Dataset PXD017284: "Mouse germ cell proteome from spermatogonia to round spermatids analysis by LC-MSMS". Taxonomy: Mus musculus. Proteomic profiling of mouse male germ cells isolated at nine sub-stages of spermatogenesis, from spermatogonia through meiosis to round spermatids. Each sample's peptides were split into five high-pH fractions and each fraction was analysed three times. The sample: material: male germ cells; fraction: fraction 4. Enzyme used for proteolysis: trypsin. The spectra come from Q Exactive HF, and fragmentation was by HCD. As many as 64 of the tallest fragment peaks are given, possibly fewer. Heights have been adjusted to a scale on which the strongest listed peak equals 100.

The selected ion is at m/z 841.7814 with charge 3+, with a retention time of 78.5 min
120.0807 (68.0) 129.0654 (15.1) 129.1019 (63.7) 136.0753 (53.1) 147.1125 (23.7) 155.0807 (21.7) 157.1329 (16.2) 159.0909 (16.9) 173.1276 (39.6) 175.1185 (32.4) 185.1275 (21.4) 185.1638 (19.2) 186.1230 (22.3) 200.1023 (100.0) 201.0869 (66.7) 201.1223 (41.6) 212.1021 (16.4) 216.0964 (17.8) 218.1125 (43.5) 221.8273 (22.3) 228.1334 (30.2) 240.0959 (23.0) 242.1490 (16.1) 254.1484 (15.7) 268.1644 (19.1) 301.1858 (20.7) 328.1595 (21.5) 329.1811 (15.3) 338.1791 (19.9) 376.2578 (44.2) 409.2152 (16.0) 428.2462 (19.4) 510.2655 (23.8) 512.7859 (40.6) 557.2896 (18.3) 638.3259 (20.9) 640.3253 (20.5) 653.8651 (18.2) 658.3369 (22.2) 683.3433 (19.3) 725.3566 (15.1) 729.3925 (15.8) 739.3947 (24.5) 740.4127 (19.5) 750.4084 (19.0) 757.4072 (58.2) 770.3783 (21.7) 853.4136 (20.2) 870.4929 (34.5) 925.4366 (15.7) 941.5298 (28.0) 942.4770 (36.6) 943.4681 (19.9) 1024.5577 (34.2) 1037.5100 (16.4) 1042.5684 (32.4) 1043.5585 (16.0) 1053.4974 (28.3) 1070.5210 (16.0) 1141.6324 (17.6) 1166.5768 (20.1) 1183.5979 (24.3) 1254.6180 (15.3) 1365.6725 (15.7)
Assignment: LGKEETVLATVQALQTASHLSQQA
Confidence: high, 99%
Other possibilities: -
Calculated mass: 2522.3340 Da
Precursor error: -4.6 ppm
Share of listed intensity explained: 49%
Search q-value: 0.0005
Measured neutral mass: 2522.322 Da
Annotation: y2-H2O 200.10, y2-NH3 201.09, y2 218.11, y3-H2O 328.16, int. TVQ 329.18, int. SHL 338.18, int. ASHL 409.22, b4 428.25, b10-H2O²⁺ 512.79, b5 557.29, b6-H2O 640.33, b6 658.34, y6 683.34, b7-H2O 739.39, b7 757.41, y7 770.38, b8 870.49, y9-NH3 925.44, b9 941.53, y9 942.48, b10-H2O 1024.56, b10 1042.57, y10-NH3 1053.50, y10 1070.52, b11 1141.63, y11-NH3 1166.58, y11 1183.60, y12 1254.62, y13-NH3 1365.67